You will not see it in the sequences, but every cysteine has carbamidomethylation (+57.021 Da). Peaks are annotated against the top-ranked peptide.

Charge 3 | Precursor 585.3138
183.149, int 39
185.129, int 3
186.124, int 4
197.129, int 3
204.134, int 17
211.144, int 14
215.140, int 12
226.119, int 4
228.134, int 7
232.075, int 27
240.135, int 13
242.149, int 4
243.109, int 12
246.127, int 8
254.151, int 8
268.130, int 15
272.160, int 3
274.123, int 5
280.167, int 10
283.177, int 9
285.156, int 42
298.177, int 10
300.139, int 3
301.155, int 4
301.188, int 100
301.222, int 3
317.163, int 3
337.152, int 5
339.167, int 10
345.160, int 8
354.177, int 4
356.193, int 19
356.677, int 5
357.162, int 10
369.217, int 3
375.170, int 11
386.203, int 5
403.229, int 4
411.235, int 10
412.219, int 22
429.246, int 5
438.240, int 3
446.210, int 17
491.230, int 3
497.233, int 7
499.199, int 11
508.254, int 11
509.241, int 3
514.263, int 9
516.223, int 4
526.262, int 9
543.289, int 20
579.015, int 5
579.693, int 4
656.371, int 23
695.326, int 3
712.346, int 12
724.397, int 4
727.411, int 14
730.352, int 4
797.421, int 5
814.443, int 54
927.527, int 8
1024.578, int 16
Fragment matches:
* 204.13 = y2
* 301.19 = y3
* 429.25 = y4
* 543.29 = y5
* 656.37 = y6
* 727.41 = y7
* 814.44 = y8
* 927.53 = y9
* 1024.58 = y10
* 285.16 = b3
* 356.19 = b4
* 516.22 = b5
* 730.35 = b7
* 186.12 = y2-18
* 283.18 = y3-18
* 411.24 = y4-18
* 412.22 = y4-17
* 526.26 = y5-17
* 797.42 = y8-17
* 268.13 = b3-17
* 339.17 = b4-17
* 499.20 = b5-17
* 712.35 = b7-18
* 183.15 = internal-PI-28
* 185.13 = internal-LA
* 197.13 = internal-IT-18
* 211.14 = internal-PI
* 215.14 = internal-IT
* 226.12 = internal-QP
* 228.13 = internal-LN
* 232.08 = internal-AC
* 242.15 = internal-GLA
* 243.11 = internal-NQ
* 246.13 = internal-CI-28
* 254.15 = internal-ISA-18
* 272.16 = internal-ISA
* 274.12 = internal-CI
* 280.17 = internal-PIS-18
* 298.18 = internal-PIS
* 345.16 = internal-LAC
* 357.16 = internal-CIT-18
* 375.17 = internal-CIT
* 386.20 = internal-SALN
* 446.21 = internal-ACIT
Call: NGLACITPISALNQPGK 99%
PTMs: only the fixed ones
Elemental formula: C75H128N22O24S
Theoretical neutral mass: 1752.9193 Da
Intensity explained: 87%
Residues whose order the peaks leave open: N1-L3, I6-T7, G16-K17

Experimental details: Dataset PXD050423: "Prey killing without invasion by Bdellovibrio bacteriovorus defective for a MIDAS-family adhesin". Sample details: organism: Escherichia coli prey with Bdellovibrio bacteriovorus predator; strain: B. bacteriovorus HD100 Δbd0875 on E. coli S17-1; material: empty bdelloplasts enriched by Percoll gradient; genotype: predator deletion of bd0875 (MIDAS adhesin). The digest was prepared with trypsin. How were the spectra acquired? On Q Exactive, using HCD.